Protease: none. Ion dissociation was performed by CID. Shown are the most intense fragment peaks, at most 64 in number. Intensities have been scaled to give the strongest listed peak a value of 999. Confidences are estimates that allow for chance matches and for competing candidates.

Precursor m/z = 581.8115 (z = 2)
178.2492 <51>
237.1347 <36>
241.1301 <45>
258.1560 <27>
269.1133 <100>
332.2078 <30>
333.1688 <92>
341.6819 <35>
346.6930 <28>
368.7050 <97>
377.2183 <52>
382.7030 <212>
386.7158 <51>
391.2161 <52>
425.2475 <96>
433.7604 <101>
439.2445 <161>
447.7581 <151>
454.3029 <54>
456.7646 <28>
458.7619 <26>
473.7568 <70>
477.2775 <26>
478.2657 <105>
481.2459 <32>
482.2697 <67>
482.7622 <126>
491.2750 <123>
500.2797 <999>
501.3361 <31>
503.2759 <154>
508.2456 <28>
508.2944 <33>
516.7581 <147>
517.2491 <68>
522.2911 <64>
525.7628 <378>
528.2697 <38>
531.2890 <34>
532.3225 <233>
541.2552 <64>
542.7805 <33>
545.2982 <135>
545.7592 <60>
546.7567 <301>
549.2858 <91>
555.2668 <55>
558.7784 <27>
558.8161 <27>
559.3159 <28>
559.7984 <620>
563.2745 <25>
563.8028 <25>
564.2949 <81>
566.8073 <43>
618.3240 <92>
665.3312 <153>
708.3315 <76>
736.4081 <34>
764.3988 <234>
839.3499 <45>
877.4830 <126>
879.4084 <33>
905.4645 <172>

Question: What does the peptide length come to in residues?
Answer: Length: 9 residues.

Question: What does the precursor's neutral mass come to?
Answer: Mass (neutral) 1161.608 Da, computed as (m/z − 1.00728) × 2.

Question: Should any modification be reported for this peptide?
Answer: No modifications to list.

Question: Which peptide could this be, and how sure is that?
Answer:
1. TRMRHVISY, 0.99

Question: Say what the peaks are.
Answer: 241.1301 (b2-17) | 258.1560 (b2) | 269.1133 (y2) | 333.1688 (b5-17^2+) | 341.6819 (b5^2+) | 382.7030 (b6-17^2+) | 391.2161 (b6^2+) | 439.2445 (b7-17^2+) | 447.7581 (b7^2+) | 482.2697 (b8-18^2+) | 482.7622 (b8-17^2+) | 491.2750 (b8^2+) | 528.2697 (b4-17) | 531.2890 (y8^2+) | 545.2982 (b4) | 618.3240 (y5) | 665.3312 (b5-17) | 764.3988 (b6-17) | 877.4830 (b7-17) | 905.4645 (y7)

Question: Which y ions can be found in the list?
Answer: y2, y5, y7 and y8.

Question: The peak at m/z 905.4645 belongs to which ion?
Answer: The identity of the m/z 905.4645 peak is y7: the last 7 residues (MRHVISY), charge 1+.